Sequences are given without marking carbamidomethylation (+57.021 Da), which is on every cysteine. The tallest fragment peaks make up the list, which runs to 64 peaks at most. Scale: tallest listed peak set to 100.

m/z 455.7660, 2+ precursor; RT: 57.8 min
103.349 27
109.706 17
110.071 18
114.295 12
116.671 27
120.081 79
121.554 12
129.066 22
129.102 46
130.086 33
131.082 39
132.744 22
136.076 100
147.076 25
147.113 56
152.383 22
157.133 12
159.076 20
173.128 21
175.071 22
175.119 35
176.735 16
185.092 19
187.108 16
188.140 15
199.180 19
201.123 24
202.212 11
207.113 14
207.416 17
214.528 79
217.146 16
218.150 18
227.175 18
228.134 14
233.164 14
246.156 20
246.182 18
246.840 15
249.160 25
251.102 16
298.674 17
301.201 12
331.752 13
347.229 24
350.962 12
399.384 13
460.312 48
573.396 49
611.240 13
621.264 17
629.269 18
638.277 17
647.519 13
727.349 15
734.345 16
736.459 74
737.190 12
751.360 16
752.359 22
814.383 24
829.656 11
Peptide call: SSYILTVK (0.99)
PTMs: none; Formula: C42H71N9O13; Calculated monoisotopic mass: 909.5171 Da; Mass error: +0.3 ppm; Share of listed intensity explained: 32%; Bonds covered: 6 of 7; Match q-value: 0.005; Species: Stylophora pistillata; Precursor neutral mass: 909.517 Da
What each peak is:
103.349 27 ?
109.706 17 ?
110.071 18 ?
114.295 12 ?
116.671 27 ?
120.081 79 ?
121.554 12 ?
129.066 22 ?
129.102 46 y1-H2O
130.086 33 y1-NH3
131.082 39 ?
132.744 22 ?
136.076 100 imm. Y
147.076 25 a2
147.113 56 y1
152.383 22 ?
157.133 12 ?
159.076 20 ?
173.128 21 ?
175.071 22 b2
175.119 35 ?
176.735 16 ?
185.092 19 ?
187.108 16 ?
188.140 15 ?
199.180 19 ?
201.123 24 ?
202.212 11 ?
207.113 14 ?
207.416 17 ?
214.528 79 ?
217.146 16 ?
218.150 18 ?
227.175 18 ?
228.134 14 ?
233.164 14 ?
246.156 20 ?
246.182 18 y2
246.840 15 ?
249.160 25 ?
251.102 16 ?
298.674 17 ?
301.201 12 ?
331.752 13 ?
347.229 24 y3
350.962 12 ?
399.384 13 ?
460.312 48 y4
573.396 49 y5
611.240 13 ?
621.264 17 ?
629.269 18 ?
638.277 17 ?
647.519 13 ?
727.349 15 ?
734.345 16 ?
736.459 74 y6
737.190 12 ?
751.360 16 ?
752.359 22 ?
814.383 24 ?
829.656 11 ?

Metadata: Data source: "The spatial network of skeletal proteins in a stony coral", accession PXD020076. Derived from Stylophora pistillata. Bleached skeletal powder cross-linked with BS3 (5 or 10 mM), decalcified in 0.5 M EDTA into soluble and insoluble fractions, SDS-PAGE stacked, in-gel trypsin digestion; C18 reversed-phase LC-MS/MS on Q Exactive HF, cross-link search. Sample details: material: skeleton (cleaned skeletal powder); treatment: BS3 cross-linking; extract: EDTA-soluble skeletal organic matrix. Protease: trypsin. Spectrometer: Q Exactive HF.